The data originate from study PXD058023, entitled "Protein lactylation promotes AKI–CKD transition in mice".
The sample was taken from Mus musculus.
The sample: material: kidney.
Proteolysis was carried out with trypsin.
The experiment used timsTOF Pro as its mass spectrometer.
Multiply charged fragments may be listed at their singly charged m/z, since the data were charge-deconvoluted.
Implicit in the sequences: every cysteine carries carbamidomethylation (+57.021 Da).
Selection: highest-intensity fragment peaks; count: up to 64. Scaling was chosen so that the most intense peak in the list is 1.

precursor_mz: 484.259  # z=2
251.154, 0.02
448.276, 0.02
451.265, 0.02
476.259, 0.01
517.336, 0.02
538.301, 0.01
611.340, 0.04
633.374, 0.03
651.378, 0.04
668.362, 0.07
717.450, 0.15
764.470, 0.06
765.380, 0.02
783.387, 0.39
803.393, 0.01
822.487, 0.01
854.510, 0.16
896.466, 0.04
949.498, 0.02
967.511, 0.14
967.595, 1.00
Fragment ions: y3 at 448.276, y4 at 611.340, y5 at 668.362, y6 at 783.387, y7 at 896.466, y6-H2O at 765.380, b7-H2O at 803.393, prec at 967.511
Best hit: ALDGYSK[hydroxyisobutyryl]K [fairly confident, 90%]
Monoisotopic mass: 966.5022 Da; Share of listed intensity explained: 32%; Bond coverage: 5 of 7; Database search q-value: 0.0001